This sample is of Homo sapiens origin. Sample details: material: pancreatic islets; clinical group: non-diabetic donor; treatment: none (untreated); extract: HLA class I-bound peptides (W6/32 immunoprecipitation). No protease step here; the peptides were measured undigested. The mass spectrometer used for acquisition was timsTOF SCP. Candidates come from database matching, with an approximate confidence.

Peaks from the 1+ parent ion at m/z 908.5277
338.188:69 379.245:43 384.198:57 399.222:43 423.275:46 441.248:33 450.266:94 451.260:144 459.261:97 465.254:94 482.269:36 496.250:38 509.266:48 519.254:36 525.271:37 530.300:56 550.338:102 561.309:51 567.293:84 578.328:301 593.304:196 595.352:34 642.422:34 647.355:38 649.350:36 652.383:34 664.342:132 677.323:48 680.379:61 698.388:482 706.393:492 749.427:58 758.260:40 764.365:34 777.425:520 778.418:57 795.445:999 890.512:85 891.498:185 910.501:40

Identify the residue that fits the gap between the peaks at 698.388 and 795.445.
Gap: 97.057 | Match: proline (P) | Residue mass: 97.053

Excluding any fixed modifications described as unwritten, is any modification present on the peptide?
No, nothing to report.

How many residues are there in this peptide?
Residues: 9.

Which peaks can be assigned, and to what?
459.261 -> y4, 530.300 -> y5 +A, 698.388 -> y7 +PA, 795.445 -> y8 +P, 379.245 -> b4, 450.266 -> b5 +A, 578.328 -> b6 +Q, 706.393 -> b7 +Q, 777.425 -> b8 +A, 441.248 -> y4-18, 778.418 -> y8-17, 561.309 -> b6-17, 550.338 -> a6, 749.427 -> a8, 890.512 -> prec-18, 891.498 -> prec-17, 465.254 -> internal PPAAQ, 496.250 -> internal PAAQQ, 567.293 -> internal PAAQQA, 593.304 -> internal PPAAQQ

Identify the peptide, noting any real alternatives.
IPPAAQQAL
Estimated confidence: firm

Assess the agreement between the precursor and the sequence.
theoretical_mz=908.5200; error=+8.5 ppm.

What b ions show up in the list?
b4, b5, b6, b7 and b8.

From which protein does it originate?
RNA-binding protein 39 (RBM39, Q14498), residues 371 to 379.

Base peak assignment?
At m/z 795.445 the ion is y8, which denotes the last 8 residues (PPAAQQAL), charge 1+.